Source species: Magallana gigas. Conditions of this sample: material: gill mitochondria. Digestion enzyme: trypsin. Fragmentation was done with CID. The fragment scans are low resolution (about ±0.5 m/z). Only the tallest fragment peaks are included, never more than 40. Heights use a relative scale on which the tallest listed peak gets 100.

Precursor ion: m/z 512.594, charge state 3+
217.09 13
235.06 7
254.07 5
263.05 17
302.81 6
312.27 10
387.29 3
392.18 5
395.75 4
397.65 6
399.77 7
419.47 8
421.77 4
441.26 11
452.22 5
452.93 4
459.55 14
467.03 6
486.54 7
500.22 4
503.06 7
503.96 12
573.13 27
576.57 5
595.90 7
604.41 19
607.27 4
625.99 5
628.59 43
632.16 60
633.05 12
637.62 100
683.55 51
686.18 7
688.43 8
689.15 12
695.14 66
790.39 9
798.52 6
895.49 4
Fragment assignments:
| m/z | ion |
|---|---|
| 312.27 | y2 +HR |
| 441.26 | y3 +E |
| 604.41 | y4 +Y |
| 302.81 | y4^2 |
| 790.39 | y5 +W |
| 395.75 | y5^2 |
| 452.22 | y6^2 +I |
| 573.13 | y8^2 +LK |
| 637.62 | y9^2 +E |
| 695.14 | y10^2 +D |
| 263.05 | b2 +FD |
| 392.18 | b3 +E |
| 467.03 | b7^2 |
| 628.59 | y9-18^2 |
| 235.06 | a2 |
Assignment: FDELKIWYEHR
Assignment confidence: confident, 99%
PTMs: none
Monoisotopic mass: 1534.7569 Da
Matched intensity: 55%
Bond coverage: 8 of 10
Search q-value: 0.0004
Neutral mass: 1534.760 Da